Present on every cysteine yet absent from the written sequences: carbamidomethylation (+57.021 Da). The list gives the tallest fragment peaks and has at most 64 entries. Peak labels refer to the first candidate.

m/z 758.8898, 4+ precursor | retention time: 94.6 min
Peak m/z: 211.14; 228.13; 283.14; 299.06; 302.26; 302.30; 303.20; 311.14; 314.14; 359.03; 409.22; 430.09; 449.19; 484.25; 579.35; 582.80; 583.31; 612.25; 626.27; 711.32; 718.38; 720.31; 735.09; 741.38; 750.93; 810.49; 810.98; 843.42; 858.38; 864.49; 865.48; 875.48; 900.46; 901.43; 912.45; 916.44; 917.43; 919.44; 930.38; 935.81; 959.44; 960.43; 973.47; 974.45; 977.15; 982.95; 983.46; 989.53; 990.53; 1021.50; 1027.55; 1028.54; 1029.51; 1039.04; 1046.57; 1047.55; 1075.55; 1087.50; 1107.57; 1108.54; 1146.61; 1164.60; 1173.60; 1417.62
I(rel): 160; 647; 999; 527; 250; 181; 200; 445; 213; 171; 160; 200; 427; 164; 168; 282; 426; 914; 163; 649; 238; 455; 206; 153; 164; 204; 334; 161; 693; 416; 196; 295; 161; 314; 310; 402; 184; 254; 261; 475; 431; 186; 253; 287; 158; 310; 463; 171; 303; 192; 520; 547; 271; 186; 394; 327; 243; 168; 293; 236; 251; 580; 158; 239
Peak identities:
303.20 y3
579.35 y5
864.49 y8
1027.55 y9
1164.60 y10
582.80 y10^2
718.38 y13^2
1039.04 y19^2
1107.57 y20^2
935.81 y25^3
228.13 b2
1146.61 y10-18
314.14 internal ANQ
1028.54 y9 13C
Possible peptides: {"NIANQFMHNDVSILASLHYAVDYLGVK": "good"}
Calculated monoisotopic mass: 3031.5226 Da; Share of listed intensity explained: 25%; Bond coverage: 9 of 26; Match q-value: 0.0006; Organism: Ectocarpus siliculosus; Residues whose order the peaks leave open: N1-I2, A3-M7, N9-L14, A15-L17, A20-D22, Y23-L24, G25-K27

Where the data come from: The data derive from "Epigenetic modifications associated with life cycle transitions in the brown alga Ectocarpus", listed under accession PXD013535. Sample source (organism): Ectocarpus siliculosus. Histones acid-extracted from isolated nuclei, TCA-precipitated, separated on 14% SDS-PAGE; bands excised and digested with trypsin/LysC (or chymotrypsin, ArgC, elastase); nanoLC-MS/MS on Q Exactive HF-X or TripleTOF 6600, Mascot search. Sample conditions: strain: Ec32; material: histones from isolated nuclei; extract: acid-extracted histones, SDS-PAGE gel band, protease digest. Proteolysis was carried out with trypsin. How were the spectra acquired? On Q Exactive HF-X, using HCD.